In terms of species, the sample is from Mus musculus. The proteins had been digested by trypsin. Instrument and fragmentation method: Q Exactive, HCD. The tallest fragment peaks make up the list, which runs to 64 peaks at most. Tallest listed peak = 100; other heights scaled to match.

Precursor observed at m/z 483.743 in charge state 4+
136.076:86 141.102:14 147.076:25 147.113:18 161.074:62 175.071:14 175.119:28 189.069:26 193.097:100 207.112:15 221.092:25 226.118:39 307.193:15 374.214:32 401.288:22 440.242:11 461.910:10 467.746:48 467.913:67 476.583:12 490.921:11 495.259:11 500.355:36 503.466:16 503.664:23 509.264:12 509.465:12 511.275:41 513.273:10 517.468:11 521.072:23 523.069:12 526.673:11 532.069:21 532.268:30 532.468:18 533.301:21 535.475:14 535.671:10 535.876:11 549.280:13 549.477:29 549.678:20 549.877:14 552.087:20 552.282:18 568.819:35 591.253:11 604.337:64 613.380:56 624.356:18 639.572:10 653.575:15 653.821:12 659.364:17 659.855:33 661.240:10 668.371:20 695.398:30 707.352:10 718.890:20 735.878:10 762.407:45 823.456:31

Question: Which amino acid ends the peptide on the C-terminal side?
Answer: Residue: arginine (R).

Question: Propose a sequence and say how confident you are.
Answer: GMGYSTQAAK[GG]QALHQAR
Confidence: secure
Next best: n/a

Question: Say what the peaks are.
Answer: imm Y (136.08) | a_2 (161.07) | y_1 (175.12) | b_2 (189.07) | y_3 (374.21) | y_4 (511.28) | y_8 2+ (533.30) | y_9 2+ (568.82) | y_10 2+ (604.34) | y_5 (624.36) | y_11-NH3 2+ (659.86) | y_11 2+ (668.37) | y_6 (695.40) | y_12 2+ (718.89) | y_13 2+ (762.41) | y_7 (823.46)

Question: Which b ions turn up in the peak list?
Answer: b2.

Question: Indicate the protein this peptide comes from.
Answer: NEDD8 ultimate buster 1 (Nub1, P54729), residues 440 to 456.

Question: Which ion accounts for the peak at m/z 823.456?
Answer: m/z 823.456 is y_7: the last 7 residues (QALHQAR), charge 1+.

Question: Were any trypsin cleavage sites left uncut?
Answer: No, none.